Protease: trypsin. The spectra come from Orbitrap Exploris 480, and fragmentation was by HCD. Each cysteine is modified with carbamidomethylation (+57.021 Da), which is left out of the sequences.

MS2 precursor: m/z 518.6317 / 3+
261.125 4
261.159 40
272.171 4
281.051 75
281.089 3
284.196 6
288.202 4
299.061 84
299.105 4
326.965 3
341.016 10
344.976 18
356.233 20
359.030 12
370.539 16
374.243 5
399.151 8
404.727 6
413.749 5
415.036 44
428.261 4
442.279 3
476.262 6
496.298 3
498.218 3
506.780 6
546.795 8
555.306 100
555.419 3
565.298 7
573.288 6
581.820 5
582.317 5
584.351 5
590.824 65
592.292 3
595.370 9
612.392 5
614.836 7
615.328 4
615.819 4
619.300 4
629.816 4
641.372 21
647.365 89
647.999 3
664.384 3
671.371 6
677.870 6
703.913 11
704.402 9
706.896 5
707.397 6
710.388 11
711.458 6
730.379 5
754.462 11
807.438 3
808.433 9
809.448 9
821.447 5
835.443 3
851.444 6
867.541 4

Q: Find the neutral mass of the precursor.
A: Mass (neutral) 1552.873 Da, computed as (m/z − 1.00728) × 3.

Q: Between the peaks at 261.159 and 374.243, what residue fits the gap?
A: gap=113.084; residue=leucine or isoleucine (L/I); residue mass=113.084

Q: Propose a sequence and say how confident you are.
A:
  FLIAPGEDVPALRR (confidence 0.99)

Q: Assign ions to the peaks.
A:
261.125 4 ?
261.159 40 b2
272.171 4 ?
281.051 75 ?
281.089 3 ?
284.196 6 ?
288.202 4 ?
299.061 84 ?
299.105 4 ?
326.965 3 ?
341.016 10 ?
344.976 18 ?
356.233 20 y6^2
359.030 12 ?
370.539 16 ?
374.243 5 b3
399.151 8 int PGED
404.727 6 ?
413.749 5 y7^2
415.036 44 ?
428.261 4 ?
442.279 3 ?
476.262 6 ?
496.298 3 ?
498.218 3 int PGEDV
506.780 6 y9^2
546.795 8 y10-17^2
555.306 100 y10^2
555.419 3 ?
565.298 7 ?
573.288 6 ?
581.820 5 y11-18^2
582.317 5 y11-17^2
584.351 5 ?
590.824 65 y11^2
592.292 3 ?
595.370 9 y5-17
612.392 5 y5
614.836 7 ?
615.328 4 ?
615.819 4 ?
619.300 4 ?
629.816 4 ?
641.372 21 ?
647.365 89 y12^2
647.999 3 ?
664.384 3 ?
671.371 6 ?
677.870 6 ?
703.913 11 y13^2
704.402 9 ?
706.896 5 ?
707.397 6 ?
710.388 11 b7-18
711.458 6 y6
730.379 5 ?
754.462 11 ?
807.438 3 ?
808.433 9 ?
809.448 9 ?
821.447 5 ?
835.443 3 ?
851.444 6 ?
867.541 4 ?
Further peaks fit a co-eluting peptide: GILLGGVPGVR (2+, m/z 519.33): b3 284.196, y4 428.261, y6 584.351, y7 641.372, y9 867.541